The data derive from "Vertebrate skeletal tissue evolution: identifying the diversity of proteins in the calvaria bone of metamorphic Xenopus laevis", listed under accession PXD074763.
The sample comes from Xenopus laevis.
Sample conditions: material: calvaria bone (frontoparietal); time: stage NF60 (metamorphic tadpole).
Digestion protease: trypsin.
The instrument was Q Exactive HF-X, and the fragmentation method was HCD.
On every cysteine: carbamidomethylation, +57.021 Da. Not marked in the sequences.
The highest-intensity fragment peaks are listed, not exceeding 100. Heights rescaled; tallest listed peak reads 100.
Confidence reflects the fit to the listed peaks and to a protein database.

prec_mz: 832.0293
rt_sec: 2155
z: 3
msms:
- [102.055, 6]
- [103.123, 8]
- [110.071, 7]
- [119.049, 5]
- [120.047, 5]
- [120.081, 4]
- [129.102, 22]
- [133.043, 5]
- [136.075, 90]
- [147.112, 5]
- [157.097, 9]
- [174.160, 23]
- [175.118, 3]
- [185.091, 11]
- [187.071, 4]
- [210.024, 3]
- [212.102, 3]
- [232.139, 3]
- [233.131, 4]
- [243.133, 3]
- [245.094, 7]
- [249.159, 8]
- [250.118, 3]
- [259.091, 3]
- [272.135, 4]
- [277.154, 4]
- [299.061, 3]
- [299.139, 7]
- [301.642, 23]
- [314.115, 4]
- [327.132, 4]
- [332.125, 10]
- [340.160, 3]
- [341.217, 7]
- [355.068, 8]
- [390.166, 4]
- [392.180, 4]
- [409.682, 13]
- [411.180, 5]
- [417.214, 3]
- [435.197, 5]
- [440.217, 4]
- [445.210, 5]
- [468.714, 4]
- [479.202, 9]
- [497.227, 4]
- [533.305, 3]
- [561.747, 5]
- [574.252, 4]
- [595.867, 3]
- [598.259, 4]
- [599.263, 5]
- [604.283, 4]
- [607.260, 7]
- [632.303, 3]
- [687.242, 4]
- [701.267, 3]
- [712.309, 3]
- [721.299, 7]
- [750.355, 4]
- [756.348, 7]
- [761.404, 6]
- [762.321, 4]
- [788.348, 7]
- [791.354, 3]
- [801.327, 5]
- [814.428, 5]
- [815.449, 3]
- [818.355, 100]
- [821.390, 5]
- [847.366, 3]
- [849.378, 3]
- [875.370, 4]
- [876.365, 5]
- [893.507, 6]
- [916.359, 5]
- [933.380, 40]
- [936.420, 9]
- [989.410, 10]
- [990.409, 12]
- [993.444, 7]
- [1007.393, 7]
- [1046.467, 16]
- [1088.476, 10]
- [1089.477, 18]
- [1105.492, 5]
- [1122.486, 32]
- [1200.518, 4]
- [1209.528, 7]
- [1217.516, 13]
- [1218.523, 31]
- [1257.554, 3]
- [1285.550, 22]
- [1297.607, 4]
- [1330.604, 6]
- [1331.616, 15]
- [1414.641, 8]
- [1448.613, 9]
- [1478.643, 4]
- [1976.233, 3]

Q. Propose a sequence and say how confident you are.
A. LCHPELADGEYYIDPNQGCSR
Certainty: confident

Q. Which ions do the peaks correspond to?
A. 102.055: imm(E); 110.071: imm(H); 133.043: imm(C(cam)); 136.075: imm(Y); 175.118: y1; 187.071: AD internal; 212.102: PN internal; 243.133: EL internal; 249.159: YI-CO internal; 277.154: YI internal; 299.139: YY-CO internal; 327.132: YY internal; 340.160: PNQ internal; 392.180: YID internal; 409.682: y7^2+; 411.180: b3; 440.217: YYI internal; 468.714: b8^2+; 479.202: y4; 497.227: b9^2+; 561.747: b10^2+; 607.260: y5; 721.299: y6; 750.355: b6; 801.327: y7-NH3; 818.355: y7; 821.390: b7; 916.359: y8-NH3; 933.380: y8; 936.420: b8; 993.444: b9; 1046.467: y9; 1122.486: b10; 1209.528: y10; 1257.554: a11; 1285.550: b11; 1448.613: b12

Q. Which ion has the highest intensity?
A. The ion at m/z 818.355 is y7, corresponding to the last 7 residues (PNQGCSR), charge 1+.

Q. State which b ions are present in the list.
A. b3, b6, b7, b8, b9, b10, b11 and b12.

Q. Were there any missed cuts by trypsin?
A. Zero missed sites.

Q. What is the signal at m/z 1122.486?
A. m/z 1122.486 is assigned as b10, that is, the first 10 residues (LCHPELADGE), charge 1+.